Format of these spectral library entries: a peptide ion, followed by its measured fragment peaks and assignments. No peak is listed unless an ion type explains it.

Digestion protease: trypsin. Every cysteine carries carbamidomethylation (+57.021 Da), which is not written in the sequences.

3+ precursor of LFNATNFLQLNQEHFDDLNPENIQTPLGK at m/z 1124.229
120.081 35 Imm-F
129.102 12 y1-18
147.113 8 y1
186.087 16 internal-NA
204.134 18 y2
233.164 68 a2
261.159 38 b2
262.118 16 internal-FN
333.155 8 internal-FNA
341.145 10 internal-NPE
375.202 46 b3
396.260 8 y4-18
414.270 100 y4
446.238 16 b4
515.318 37 y5
529.276 9 b5-18
547.286 8 b5
548.801 14 y10^2
626.350 8 y6-17
643.376 22 y6
644.301 11 b6-17
756.464 12 y7
791.371 12 b7-17
808.396 9 b7
870.505 16 y8
1096.601 65 y10
1105.029 14 y19^2
1161.567 19 y20^2
1210.643 18 y11
1216.591 8 y21-18^2
1217.088 19 y21-17^2
1225.602 12 y21^2
1282.140 21 y22^2
1323.723 11 y12
1355.675 11 y23^2
1403.701 11 y24-18^2
1412.694 19 y24^2
1463.212 15 y25^2
1498.738 8 y26^2
1555.760 8 y27^2
1700.844 8 y15
Confidence: very strong